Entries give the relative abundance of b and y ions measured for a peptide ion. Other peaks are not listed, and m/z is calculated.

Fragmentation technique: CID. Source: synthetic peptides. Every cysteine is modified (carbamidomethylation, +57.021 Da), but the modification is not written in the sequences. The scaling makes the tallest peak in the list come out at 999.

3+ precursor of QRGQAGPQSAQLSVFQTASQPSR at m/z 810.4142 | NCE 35
244.135[19] y(4)^2
285.167[13] b(2)
323.169[8] y(6)^2
342.188[36] b(3)
348.183[5] b(7)^2
359.204[450] y(3)
412.212[14] b(8)^2
437.723[13] y(8)^2
470.247[71] b(4)
487.262[156] y(4)
491.247[5] b(10)^2
511.257[6] y(9)^2
541.284[69] b(5)
555.276[81] b(11)^2
574.294[283] y(5)
598.306[98] b(6)
604.307[64] y(11)^2
645.331[261] y(6)
655.334[115] b(13)^2
704.868[172] b(14)^2
746.379[368] y(7)
778.402[680] b(15)^2
823.417[58] b(8)
842.432[184] b(16)^2
874.438[160] y(8)
892.956[267] b(17)^2
910.449[150] b(9)
916.469[19] y(17)^2
928.474[295] b(18)^2
971.990[125] b(19)^2
980.498[73] y(19)^2
981.486[86] b(10)
1021.506[330] y(9)
1036.019[999] b(20)^2
1044.527[70] y(20)^2
1084.546[50] b(21)^2
1109.545[55] b(11)
1120.575[76] y(10)
1128.062[24] b(22)^2
1207.607[138] y(11)
1222.629[21] b(12)
1309.661[8] b(13)
1320.691[33] y(12)
1408.729[13] b(14)
1448.749[18] y(13)
1519.786[2] y(14)
1555.798[10] b(15)

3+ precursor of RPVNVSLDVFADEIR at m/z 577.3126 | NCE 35
175.119[47] y(1)
209.126[3] y(3)^2
254.161[11] b(2)
288.203[88] y(2)
302.158[12] y(5)^2
327.190[52] b(6)^2
353.230[9] b(3)
375.693[240] y(6)^2
383.732[42] b(7)^2
417.246[65] y(3)
425.227[97] y(7)^2
441.246[367] b(8)^2
467.272[16] b(4)
482.740[100] y(8)^2
490.780[955] b(9)^2
532.273[427] y(4)
539.282[102] y(9)^2
564.314[952] b(10)^2
566.341[163] b(5)
582.798[4] y(10)^2
599.833[601] b(11)^2
603.310[560] y(5)
632.333[14] y(11)^2
653.373[64] b(6)
657.346[192] b(12)^2
721.867[259] b(13)^2
750.378[999] y(6)
766.457[70] b(7)
778.409[462] b(14)^2
787.415[10] y(14)^2
849.446[68] y(7)
881.484[223] b(8)
964.473[95] y(8)
980.552[194] b(9)
1077.557[12] y(9)
1127.621[2] b(10)
1164.589[3] y(10)
1442.727[3] b(13)

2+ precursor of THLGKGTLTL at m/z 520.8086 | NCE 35
233.150[117] y(2)
239.114[649] b(2)
269.161[1] b(5)^2
316.703[6] y(6)^2
345.213[8] y(7)^2
346.234[9] y(3)
348.195[9] b(7)^2
352.198[509] b(3)
404.737[72] b(8)^2
409.219[23] b(4)
455.261[330] b(9)^2
470.285[271] y(9)^2
504.303[33] y(5)
537.314[25] b(5)
594.336[10] b(6)
632.398[23] y(6)
689.419[751] y(7)
695.383[48] b(7)
802.503[999] y(8)
808.468[197] b(8)
909.515[35] b(9)
939.562[1] y(9)

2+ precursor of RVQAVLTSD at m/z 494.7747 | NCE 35
221.077[314] y(2)
228.140[2] b(4)^2
256.177[12] b(2)
277.674[2] b(5)^2
322.124[394] y(3)
334.216[10] b(6)^2
384.235[142] b(3)
384.740[142] b(7)^2
428.256[170] b(8)^2
435.209[834] y(4)
455.272[39] b(4)
534.277[43] y(5)
554.341[999] b(5)
605.314[55] y(6)
667.425[649] b(6)
733.373[15] y(7)
768.473[541] b(7)
855.505[46] b(8)

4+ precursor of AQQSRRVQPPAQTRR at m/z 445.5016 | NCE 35
166.114[33] y(2)^2
175.119[131] y(1)
187.447[3] y(4)^3
200.103[67] b(2)
211.126[5] y(5)^3
216.638[17] y(3)^2
243.137[12] b(6)^3
243.477[2] y(6)^3
275.828[5] y(7)^3
276.160[17] b(7)^3
280.667[21] y(4)^2
286.151[3] b(5)^2
316.185[10] y(5)^2
318.514[3] y(8)^3
318.846[182] b(8)^3
328.162[19] b(3)
331.220[21] y(2)
351.197[74] b(9)^3
351.537[74] y(9)^3
364.202[90] b(6)^2
364.712[148] y(6)^2
383.548[48] b(10)^3
407.227[11] b(11)^3
413.238[292] y(7)^2
413.736[202] b(7)^2
415.194[187] b(4)
449.913[7] b(12)^3
455.604[18] y(11)^3
477.267[43] y(8)^2
477.765[999] b(8)^2
483.595[15] b(13)^3
484.615[28] y(12)^3
526.291[281] b(9)^2
526.802[281] y(9)^2
527.301[166] y(13)^3
535.629[489] b(14)^3
560.326[42] y(4)
569.987[7] y(14)^3
571.295[25] b(5)
574.818[46] b(10)^2
604.852[9] y(10)^2
610.336[221] b(11)^2
631.363[16] y(5)
674.366[114] b(12)^2
682.903[28] y(11)^2
724.889[34] b(13)^2
728.416[16] y(6)
790.448[2] y(13)^2
825.469[12] y(7)
826.464[6] b(7)
953.528[1] y(8)
954.523[1] b(8)

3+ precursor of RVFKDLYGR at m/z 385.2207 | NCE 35
116.574[3] y(2)^2
175.119[55] y(1)
198.106[22] y(3)^2
202.126[34] b(3)^2
232.140[256] y(2)
254.648[31] y(4)^2
256.177[79] b(2)
266.174[44] b(4)^2
312.161[23] y(5)^2
323.687[754] b(5)^2
376.208[47] y(6)^2
380.229[66] b(6)^2
395.204[999] y(3)
403.245[423] b(3)
449.743[21] y(7)^2
461.761[28] b(7)^2
490.272[10] b(8)^2
499.277[56] y(8)^2
508.288[539] y(4)
531.340[435] b(4)
623.315[376] y(5)
646.367[138] b(5)
751.410[10] y(6)
759.451[5] b(6)
898.478[8] y(7)
922.515[1] b(7)
979.536[1] b(8)
997.547[1] y(8)

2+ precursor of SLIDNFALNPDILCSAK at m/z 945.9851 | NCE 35
305.182[17] y(3)
314.207[7] b(3)
429.234[21] b(4)
452.234[1] y(8)^2
465.213[62] y(4)
509.255[2] y(9)^2
543.277[23] b(5)
578.297[132] y(5)
601.316[3] y(11)^2
690.346[60] b(6)
691.381[63] y(6)
731.872[2] y(13)^2
761.383[62] b(7)
789.385[19] y(14)^2
806.408[29] y(7)
845.927[11] y(15)^2
874.467[115] b(8)
903.460[999] y(8)
988.510[171] b(9)
1017.503[732] y(9)
1085.563[6] b(10)
1130.587[308] y(10)
1200.589[15] b(11)
1201.625[308] y(11)
1313.674[49] b(12)
1348.693[62] y(12)
1426.758[32] b(13)
1462.736[28] y(13)
1577.763[27] y(14)
1586.788[12] b(14)
1673.820[5] b(15)
1690.847[1] y(15)
1744.857[10] b(16)

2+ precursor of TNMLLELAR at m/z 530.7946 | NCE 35
175.119[76] y(1)
216.098[310] b(2)
246.156[121] y(2)
301.187[6] y(5)^2
347.138[329] b(3)
359.240[183] y(3)
423.249[58] y(7)^2
460.222[290] b(4)
480.271[33] y(8)^2
488.283[592] y(4)
573.307[180] b(5)
601.367[999] y(5)
702.349[72] b(6)
714.451[569] y(6)
815.433[91] b(7)
845.491[506] y(7)
886.470[81] b(8)
959.534[5] y(8)